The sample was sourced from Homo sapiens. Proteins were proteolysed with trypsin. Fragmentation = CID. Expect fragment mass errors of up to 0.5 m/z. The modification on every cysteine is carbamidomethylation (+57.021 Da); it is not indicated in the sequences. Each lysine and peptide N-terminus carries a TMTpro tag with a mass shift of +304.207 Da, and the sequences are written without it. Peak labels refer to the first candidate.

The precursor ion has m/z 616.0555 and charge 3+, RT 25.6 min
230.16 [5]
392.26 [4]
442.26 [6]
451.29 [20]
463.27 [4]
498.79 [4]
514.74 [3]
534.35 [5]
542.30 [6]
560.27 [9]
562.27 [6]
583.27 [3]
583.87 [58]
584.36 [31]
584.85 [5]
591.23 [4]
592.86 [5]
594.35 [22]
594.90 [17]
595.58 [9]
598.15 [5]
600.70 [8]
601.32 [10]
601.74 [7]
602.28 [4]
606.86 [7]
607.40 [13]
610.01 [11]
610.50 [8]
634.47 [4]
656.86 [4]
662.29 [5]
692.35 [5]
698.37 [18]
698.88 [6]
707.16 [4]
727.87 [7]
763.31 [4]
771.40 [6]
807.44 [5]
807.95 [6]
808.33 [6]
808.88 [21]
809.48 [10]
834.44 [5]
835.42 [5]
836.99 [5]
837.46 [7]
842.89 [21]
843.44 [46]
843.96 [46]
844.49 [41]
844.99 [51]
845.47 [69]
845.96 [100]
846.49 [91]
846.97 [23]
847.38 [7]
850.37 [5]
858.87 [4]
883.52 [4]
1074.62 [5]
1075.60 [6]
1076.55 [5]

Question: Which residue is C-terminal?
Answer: That is lysine (K).

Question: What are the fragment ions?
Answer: 451.29 y1 +K, 883.52 y2 +K, 592.86 y5^2 +TSL, 392.26 b1 +S, 463.27 b2 +A, 534.35 b3 +A, 662.29 b4 +Q, 763.31 b5 +T, 850.37 b6 +S, 698.37 b8^2 +LK, 610.01 prec-H2O^3

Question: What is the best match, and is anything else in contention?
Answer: SAAQTSLKK
Confidence: very strong

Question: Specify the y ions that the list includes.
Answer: y1, y2 and y5.

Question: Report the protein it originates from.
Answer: F-box only protein 5 (FBXO5, Q9UKT4), residues 331 to 339.